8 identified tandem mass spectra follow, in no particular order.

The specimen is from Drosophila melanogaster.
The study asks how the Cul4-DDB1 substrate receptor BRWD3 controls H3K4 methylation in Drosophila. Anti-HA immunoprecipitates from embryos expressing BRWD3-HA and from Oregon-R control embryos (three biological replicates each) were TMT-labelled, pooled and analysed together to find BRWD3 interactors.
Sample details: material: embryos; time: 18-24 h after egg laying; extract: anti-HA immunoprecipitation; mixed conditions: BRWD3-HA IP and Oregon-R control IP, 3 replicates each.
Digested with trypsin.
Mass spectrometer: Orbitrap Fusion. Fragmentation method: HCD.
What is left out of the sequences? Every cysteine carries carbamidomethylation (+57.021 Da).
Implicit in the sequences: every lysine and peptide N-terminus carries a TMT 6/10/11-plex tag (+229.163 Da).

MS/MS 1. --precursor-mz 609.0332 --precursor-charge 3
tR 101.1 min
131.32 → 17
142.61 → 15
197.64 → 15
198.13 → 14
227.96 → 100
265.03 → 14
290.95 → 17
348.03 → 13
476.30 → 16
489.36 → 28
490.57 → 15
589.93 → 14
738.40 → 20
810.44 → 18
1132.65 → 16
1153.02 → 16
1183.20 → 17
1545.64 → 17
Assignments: 489.36 y(2); 738.40 b(4); 476.30 b(2)
Assignment: FVFDAVTDVIIK (0.90)
PTMs: only the fixed ones
Monoisotopic mass: 1824.0803 Da
Bond coverage: 3 of 11
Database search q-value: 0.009
Residues whose order the peaks leave open: F1-V2, F3-D4, A5-I10, I11-K12

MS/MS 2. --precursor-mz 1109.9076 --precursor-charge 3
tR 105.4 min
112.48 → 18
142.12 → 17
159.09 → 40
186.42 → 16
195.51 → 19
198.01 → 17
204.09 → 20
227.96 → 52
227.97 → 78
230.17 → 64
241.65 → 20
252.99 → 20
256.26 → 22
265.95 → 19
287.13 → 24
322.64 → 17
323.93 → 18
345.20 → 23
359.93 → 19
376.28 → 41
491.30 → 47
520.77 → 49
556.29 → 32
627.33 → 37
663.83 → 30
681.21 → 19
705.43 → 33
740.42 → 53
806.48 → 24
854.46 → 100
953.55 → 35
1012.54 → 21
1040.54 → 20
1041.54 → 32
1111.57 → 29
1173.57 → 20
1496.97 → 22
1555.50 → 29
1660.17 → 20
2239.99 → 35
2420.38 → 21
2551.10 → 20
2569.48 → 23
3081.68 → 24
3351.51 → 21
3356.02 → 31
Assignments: 854.46 b(6); 230.17 whole tag; 740.42 b(5); 491.30 y(2); 376.28 y(1); 159.09 Imm-W; 627.33 b(4); 953.55 y(6); 705.43 y(4); 1111.57 b(8); 806.48 y(5); 287.13 ASAG internal; 345.20 b(1); 1012.54 a(7); 1040.54 b(7)
Assignment: DPANINWASAGAEYIVESTGVFTTIDK (0.90)
PTMs: only the fixed ones
Monoisotopic mass: 3326.7076 Da
Bond coverage: 11 of 26
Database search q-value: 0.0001
Residues whose order the peaks leave open: P2-N4, S9-V21, T24-I25

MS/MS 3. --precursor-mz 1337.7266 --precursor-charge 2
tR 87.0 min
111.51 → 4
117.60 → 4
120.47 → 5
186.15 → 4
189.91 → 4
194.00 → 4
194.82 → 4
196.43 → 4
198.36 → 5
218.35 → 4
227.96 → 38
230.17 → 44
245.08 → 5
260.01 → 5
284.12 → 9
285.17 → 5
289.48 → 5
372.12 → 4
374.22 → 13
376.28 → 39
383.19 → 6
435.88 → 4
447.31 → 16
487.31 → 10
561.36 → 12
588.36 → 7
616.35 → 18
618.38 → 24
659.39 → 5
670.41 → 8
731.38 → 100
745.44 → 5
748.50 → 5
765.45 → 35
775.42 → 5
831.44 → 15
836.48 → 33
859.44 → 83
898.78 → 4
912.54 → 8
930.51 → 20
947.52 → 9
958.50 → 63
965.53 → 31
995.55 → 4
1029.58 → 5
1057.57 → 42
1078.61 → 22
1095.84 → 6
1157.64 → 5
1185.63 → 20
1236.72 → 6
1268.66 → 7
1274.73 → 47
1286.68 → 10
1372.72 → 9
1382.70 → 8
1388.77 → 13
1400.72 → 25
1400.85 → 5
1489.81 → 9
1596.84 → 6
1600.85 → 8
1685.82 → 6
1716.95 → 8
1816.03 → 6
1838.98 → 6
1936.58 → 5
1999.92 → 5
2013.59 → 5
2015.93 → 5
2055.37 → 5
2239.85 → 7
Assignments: 731.38 b(5); 859.44 b(6); 958.50 b(7); 1274.73 y(10); 230.17 whole tag; 1057.57 b(8); 376.28 y(1); 765.45 y(5); 836.48 y(6); 965.53 y(7); 1400.72 b(11); 618.38 y(4); 1078.61 y(8); 930.51 a(7); 1185.63 b(9); 616.35 b(4); 447.31 y(2); 831.44 a(6); 1388.77 y(11); 374.22 b(2); 561.36 y(3); 1286.68 b(10); 487.31 b(3); 947.52 y(7)-18; 1489.81 y(12); 1372.72 a(11); 1600.85 y(13)-17; 1382.70 b(11)-18; 1716.95 y(14); 588.36 a(4); 1268.66 b(10)-18; 1838.98 b(15); 1596.84 b(13); 1816.03 y(15); 1029.58 a(8); 1157.64 a(9); 245.08 ED internal
Assignment: GSLEDQVVQTNPVLEAFGNAK (0.99)
PTMs: only the fixed ones
Monoisotopic mass: 2673.4379 Da
Bond coverage: 18 of 20
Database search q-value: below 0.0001
Residues whose order the peaks leave open: G1-S2, P12-V13

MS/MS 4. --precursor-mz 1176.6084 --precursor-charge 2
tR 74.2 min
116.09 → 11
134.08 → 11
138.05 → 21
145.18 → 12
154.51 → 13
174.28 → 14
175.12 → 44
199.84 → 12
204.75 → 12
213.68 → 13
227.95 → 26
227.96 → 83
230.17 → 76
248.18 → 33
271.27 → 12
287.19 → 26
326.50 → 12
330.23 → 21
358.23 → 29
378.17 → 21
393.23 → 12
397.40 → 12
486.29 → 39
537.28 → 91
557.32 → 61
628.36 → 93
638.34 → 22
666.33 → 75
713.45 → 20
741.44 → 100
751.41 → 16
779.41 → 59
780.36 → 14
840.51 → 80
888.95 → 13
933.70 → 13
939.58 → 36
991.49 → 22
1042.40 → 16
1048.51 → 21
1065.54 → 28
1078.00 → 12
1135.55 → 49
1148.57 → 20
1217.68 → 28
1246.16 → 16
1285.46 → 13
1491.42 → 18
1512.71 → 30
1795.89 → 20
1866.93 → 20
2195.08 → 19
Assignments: 741.44 b(6); 628.36 b(5); 537.28 y(4); 840.51 b(7); 230.17 whole tag; 557.32 b(4); 1135.55 y(9); 175.12 y(1); 486.29 b(3); 939.58 b(8); 1512.71 y(12); 358.23 b(2); 1217.68 b(10); 287.19 b(1); 330.23 a(2); 378.17 VYD internal; 1795.89 y(15); 713.45 a(6); 1866.93 y(16); 780.36 y(6)
Assignment: GAQAAIVVYDIQNQDSFQR (0.99)
PTMs: only the fixed ones
Monoisotopic mass: 2351.2073 Da
Bond coverage: 12 of 18
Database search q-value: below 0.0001
Residues whose order the peaks leave open: Y9-D10, I11-N13, Q14-D15, S16-Q18

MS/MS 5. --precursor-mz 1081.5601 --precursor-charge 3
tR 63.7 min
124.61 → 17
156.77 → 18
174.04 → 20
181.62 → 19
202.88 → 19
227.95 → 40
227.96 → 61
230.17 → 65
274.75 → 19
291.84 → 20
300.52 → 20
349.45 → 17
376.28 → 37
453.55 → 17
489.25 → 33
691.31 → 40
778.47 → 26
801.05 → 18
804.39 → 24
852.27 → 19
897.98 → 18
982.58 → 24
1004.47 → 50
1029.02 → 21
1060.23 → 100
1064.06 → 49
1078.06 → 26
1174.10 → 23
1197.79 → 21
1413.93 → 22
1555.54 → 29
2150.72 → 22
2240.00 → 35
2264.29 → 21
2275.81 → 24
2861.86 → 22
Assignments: 1060.23 parent-64^3; 230.17 whole tag; 1004.47 b(8); 691.31 b(5); 376.28 y(1); 489.25 b(3); 1078.06 b(19)^2; 778.47 y(5); 804.39 b(6)
Assignment: SGDSDLAEPIAVRPTSETVM[Oxidation]YPAYAK (0.90)
PTMs: oxidation on M20
Monoisotopic mass: 3241.6582 Da
Bond coverage: 7 of 25
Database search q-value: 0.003
Residues whose order the peaks leave open: S1-D3, S4-D5, A7-E8, P9-V19, M20-Y21, P22-A25

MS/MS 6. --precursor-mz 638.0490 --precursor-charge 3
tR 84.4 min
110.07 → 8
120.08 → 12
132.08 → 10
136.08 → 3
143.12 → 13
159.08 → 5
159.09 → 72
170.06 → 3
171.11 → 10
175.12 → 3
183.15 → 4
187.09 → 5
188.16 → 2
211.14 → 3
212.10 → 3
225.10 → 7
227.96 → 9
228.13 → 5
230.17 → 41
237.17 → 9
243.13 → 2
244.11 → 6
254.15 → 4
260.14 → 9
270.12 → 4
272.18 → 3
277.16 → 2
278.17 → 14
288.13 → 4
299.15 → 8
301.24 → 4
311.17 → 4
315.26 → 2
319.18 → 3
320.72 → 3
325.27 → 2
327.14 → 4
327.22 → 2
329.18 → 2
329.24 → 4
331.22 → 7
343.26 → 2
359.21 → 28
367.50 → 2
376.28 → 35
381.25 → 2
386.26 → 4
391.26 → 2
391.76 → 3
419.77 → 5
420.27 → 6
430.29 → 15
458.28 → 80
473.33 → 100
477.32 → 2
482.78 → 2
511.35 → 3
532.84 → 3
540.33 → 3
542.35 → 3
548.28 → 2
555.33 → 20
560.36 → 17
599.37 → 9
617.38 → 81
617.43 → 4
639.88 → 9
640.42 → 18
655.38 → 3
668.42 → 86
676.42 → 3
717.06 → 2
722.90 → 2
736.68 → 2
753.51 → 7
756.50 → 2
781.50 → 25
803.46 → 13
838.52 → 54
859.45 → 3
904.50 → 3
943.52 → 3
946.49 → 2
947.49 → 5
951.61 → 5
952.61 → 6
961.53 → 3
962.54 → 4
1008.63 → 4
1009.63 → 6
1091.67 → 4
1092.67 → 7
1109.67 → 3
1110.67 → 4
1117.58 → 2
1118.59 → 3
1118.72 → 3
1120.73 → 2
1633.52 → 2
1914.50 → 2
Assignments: 473.33 y(2); 668.42 b(4); 617.38 y(4); 458.28 b(2); 159.09 Imm-W; 838.52 b(6); 230.17 whole tag; 376.28 y(1); 359.21 b(1); 781.50 b(5); 555.33 b(3); 640.42 a(4); 560.36 y(3); 430.29 a(2); 803.46 y(5); 143.12 IG-28 internal; 171.11 IG internal; 237.17 y(2)^2; 260.14 TW-28 internal; 599.37 y(4)-18; 753.51 a(5); 331.22 a(1); 244.11 WG internal; 952.61 b(7) 13C; 1009.63 b(8) 13C; 951.61 b(7); 159.08 GT internal; 228.13 GLG internal; 1008.63 b(8); 1091.67 b(9)-18; 288.13 TW internal; 183.15 PI-28 internal; 270.12 TW-18 internal; 961.53 y(7); 904.50 y(6); 943.52 y(7)-18; 211.14 PI internal; 1109.67 b(9); 542.35 y(3)-18; 329.18 GLGT internal; 381.25 PIIG internal
Assignment: EVPIIGLGTWGSPK (0.99)
PTMs: only the fixed ones
Monoisotopic mass: 1911.1235 Da
Bond coverage: 13 of 13
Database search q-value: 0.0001
Residues whose order the peaks leave open: none

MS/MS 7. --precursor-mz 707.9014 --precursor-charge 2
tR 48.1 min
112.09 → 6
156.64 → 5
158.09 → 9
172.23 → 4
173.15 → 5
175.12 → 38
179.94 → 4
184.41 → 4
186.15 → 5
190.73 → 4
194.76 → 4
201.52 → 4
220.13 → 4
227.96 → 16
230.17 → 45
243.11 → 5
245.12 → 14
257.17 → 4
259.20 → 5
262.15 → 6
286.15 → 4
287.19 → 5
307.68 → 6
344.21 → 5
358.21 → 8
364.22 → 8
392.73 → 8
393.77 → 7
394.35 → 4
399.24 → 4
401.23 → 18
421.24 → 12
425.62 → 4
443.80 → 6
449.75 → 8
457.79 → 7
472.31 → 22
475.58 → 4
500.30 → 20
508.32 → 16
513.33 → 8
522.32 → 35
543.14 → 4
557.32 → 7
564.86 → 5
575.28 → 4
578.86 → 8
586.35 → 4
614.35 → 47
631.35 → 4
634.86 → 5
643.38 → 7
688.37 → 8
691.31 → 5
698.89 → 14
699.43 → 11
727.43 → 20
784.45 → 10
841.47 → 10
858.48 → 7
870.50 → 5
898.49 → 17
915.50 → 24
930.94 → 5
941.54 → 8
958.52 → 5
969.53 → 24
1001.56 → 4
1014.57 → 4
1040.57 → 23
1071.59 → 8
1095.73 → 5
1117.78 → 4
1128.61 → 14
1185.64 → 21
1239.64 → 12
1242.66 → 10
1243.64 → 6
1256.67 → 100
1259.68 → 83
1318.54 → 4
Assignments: 614.35 b(6); 230.17 whole tag; 175.12 y(1); 969.53 b(11); 915.50 y(11); 1040.57 b(12); 472.31 a(4); 727.43 b(7); 500.30 b(4); 401.23 b(3); 898.49 b(10); 245.12 y(2)-17; 1128.61 y(14); 698.89 parent-18^2; 699.43 a(7); 841.47 b(9); 784.45 b(8); 158.09 y(1)-17; 688.37 y(8); 941.54 a(11); 1071.59 y(13); 358.21 y(3)-17; 557.32 b(5); 858.48 y(10); 112.09 Imm-R-17; 262.15 y(2); 243.11 GGGA internal; 870.50 a(10); 259.20 a(1); 287.19 b(1); 344.21 b(2); 586.35 a(6); 1014.57 y(12); 631.35 y(7)
Assignment: GGGVGGIGGGAALSR (0.99)
PTMs: only the fixed ones
Monoisotopic mass: 1413.7891 Da
Bond coverage: 14 of 14
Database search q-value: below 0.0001
Residues whose order the peaks leave open: none

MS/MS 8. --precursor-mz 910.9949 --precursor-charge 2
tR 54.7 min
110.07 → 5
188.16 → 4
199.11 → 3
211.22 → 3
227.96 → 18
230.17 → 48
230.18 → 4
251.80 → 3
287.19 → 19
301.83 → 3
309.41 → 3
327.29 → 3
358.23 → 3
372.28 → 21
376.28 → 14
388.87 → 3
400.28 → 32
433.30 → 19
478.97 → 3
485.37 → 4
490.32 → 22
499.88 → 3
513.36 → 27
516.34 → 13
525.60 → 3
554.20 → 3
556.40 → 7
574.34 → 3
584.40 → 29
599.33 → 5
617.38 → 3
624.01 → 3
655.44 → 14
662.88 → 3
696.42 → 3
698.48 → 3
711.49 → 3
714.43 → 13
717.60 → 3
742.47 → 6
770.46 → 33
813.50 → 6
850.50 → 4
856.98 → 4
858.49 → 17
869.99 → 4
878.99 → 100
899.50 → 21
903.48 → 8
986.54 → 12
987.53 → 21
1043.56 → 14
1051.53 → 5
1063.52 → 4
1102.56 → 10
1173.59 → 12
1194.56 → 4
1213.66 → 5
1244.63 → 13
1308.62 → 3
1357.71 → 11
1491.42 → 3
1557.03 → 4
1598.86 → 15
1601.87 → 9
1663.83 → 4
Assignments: 878.99 parent-64^2; 230.17 whole tag; 770.46 b(6); 400.28 b(2); 584.40 b(4); 513.36 b(3); 987.53 y(8)-64; 372.28 a(2); 899.50 b(7); 433.30 y(2); 287.19 b(1); 858.49 y(7)-64; 376.28 y(1); 1043.56 b(9); 655.44 b(5); 714.43 y(5)-64; 1244.63 y(11)-64; 516.34 y(3)-64; 986.54 b(8); 1173.59 y(10)-64; 1357.71 y(12)-64; 1102.56 y(9)-64; 556.40 a(4); 742.47 a(6); 1051.53 y(8); 485.37 a(3); 617.38 y(4)-64
Assignment: GILAADESGPTM[Oxidation]GK (0.99)
PTMs: oxidation on M12
Monoisotopic mass: 1819.9755 Da
Bond coverage: 11 of 13
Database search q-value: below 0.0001
Residues whose order the peaks leave open: P10-M12